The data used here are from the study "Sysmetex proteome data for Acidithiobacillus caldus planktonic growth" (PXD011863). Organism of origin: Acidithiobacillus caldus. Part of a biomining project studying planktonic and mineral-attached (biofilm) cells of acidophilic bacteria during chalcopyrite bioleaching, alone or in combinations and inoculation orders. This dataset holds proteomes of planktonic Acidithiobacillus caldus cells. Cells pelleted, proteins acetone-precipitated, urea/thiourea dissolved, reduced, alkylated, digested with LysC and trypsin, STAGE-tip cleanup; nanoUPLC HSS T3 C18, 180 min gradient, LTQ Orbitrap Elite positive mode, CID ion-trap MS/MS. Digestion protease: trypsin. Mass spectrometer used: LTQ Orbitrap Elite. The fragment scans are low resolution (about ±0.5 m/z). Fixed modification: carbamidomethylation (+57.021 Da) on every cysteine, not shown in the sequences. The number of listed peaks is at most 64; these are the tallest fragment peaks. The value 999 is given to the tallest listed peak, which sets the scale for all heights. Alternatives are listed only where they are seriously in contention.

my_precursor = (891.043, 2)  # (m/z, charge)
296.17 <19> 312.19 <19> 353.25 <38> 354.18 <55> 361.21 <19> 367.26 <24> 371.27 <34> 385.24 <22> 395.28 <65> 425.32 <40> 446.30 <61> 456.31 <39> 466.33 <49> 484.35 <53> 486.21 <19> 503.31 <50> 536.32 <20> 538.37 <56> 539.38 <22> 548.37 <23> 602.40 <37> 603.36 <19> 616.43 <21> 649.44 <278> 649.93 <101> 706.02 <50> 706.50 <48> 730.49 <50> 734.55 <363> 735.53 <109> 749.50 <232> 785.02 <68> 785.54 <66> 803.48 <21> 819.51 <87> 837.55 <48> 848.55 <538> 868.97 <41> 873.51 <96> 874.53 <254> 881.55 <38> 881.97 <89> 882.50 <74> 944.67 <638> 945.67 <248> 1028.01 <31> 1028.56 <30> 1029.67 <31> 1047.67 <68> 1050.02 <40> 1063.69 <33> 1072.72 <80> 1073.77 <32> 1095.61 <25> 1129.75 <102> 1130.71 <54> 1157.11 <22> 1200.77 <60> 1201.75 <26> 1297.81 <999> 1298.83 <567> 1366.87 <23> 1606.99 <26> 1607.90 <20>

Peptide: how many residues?
Its length is 17 residues.

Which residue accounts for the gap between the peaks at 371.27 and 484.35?
With a residue mass of 113.08, leucine or isoleucine (L/I) matches the gap of 113.08.

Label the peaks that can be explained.
mz,ion
312.19,y2 +HR
425.32,y3 +L
538.37,y4 +L
734.55,y6 +PV
944.67,y8 +PI
1072.72,y9 +Q
1129.75,y10 +G
1200.77,y11 +A
1297.81,y12 +P
649.44,y12++
706.02,y13++ +L
749.50,y14++ +S
785.02,y15++ +A
371.27,b4
484.35,b5 +L
837.55,b9
1047.67,b11 +PI
1606.99,b16
353.25,b4-H2O
466.33,b5-H2O
819.51,b9-H2O
1029.67,b11-H2O
456.31,a5
881.97,parent-H2O++
539.38,y4 iso1
735.53,y6 iso1
945.67,y8 iso1
1073.77,y9 iso1
1130.71,y10 iso1
1201.75,y11 iso1
1298.83,y12 iso1
1607.90,b16 iso1

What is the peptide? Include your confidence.
1. IVASLPAGQPIPVLLHR (prob. 99%)

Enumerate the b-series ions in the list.
b4, b5, b9, b11 and b16.

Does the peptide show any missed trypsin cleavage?
No.

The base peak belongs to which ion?
The ion at m/z 1297.81 is y12, corresponding to the last 12 residues (PAGQPIPVLLHR), charge 1+.

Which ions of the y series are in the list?
y2, y3, y4, y6, y8, y9, y10, y11, y12, y13, y14 and y15.